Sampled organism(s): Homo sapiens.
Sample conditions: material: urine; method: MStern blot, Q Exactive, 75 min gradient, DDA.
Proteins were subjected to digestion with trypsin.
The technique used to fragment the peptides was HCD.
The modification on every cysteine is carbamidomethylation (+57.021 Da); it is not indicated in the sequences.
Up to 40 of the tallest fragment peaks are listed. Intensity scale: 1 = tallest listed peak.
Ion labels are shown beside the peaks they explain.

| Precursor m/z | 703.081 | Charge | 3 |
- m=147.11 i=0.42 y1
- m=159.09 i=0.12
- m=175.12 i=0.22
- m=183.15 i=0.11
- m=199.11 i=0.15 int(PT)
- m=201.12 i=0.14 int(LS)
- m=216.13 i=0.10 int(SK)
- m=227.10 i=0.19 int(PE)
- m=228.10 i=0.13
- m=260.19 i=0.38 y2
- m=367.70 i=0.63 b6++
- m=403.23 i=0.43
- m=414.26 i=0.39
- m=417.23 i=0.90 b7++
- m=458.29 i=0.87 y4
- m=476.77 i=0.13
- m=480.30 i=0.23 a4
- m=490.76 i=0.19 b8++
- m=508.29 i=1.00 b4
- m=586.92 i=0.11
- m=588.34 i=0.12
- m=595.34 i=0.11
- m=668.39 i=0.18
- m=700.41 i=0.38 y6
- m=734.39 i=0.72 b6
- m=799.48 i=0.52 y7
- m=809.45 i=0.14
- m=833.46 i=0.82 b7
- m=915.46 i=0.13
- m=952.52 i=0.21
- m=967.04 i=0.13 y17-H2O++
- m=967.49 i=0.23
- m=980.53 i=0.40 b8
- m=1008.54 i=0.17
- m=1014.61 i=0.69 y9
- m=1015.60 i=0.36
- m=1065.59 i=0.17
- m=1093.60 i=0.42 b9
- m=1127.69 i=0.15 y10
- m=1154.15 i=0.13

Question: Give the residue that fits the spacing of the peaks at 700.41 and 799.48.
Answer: Between the peaks lies a gap of 99.07, matching valine (V), for which the residue mass is 99.07.

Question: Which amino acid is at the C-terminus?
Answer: K (lysine).

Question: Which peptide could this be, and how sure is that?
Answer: RTHLPEVFLSKVLEPTLK 0.99